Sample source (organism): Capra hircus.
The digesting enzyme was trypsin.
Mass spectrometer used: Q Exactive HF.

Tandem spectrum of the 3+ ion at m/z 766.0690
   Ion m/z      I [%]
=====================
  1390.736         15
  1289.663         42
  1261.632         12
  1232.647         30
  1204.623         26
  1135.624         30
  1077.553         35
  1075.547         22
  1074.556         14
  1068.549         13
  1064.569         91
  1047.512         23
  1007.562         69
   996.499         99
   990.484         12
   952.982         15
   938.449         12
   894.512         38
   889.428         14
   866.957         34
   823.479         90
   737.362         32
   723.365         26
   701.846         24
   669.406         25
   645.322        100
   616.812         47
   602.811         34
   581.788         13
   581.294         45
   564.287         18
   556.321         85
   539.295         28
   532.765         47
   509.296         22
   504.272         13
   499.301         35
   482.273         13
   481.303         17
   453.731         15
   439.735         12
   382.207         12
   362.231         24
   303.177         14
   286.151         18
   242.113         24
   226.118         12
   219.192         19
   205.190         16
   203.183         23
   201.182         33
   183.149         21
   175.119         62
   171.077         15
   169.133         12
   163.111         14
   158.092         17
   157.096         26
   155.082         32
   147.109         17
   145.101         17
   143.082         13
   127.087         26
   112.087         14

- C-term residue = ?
  Arginine (R).

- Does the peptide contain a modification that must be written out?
  Affirmative: an iTRAQ 8-plex tag on the N-terminus and oxidation on P12.

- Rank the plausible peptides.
    (itraq8)-SGDRGETGPAGP(ox)AGPIGPVGAR | very likely, 90%

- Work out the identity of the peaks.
  - 645.322: b11^2
- 1064.569: y12
- 823.479: y9
- 556.321: y6
- 1007.562: y11
- 175.119: y1
- 532.765: b8^2
- 616.812: b10^2
- 581.294: b9^2
- 894.512: y10
- 499.301: y5
- 866.957: y19^2
- 155.082: GP internal
- 737.362: b13^2
- 1135.624: y13
- 539.295: y6-NH3
- 157.096: VG internal
- 127.087: GP-CO internal
- 669.406: y7
- 701.846: b12^2
- 242.113: AGP(ox) internal
- 1047.512: b8-NH3
- 564.287: b3
- 286.151: y3-NH3
- 158.092: y1-NH3
- 171.077: GP(ox) internal
- 453.731: b6^2
- 1390.736: y16
- 952.982: y21^2
- 889.428: b6-NH3
- 303.177: y3
- 112.087: imm. R-NH3
- 143.082: GP(ox)-CO internal
- 482.273: y5-NH3
- 226.118: GPA internal
- 990.484: b7-NH3

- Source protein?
  Collagen type I alpha 1 chain (COL1A1, A0A452FHU9), residues 1062 to 1083.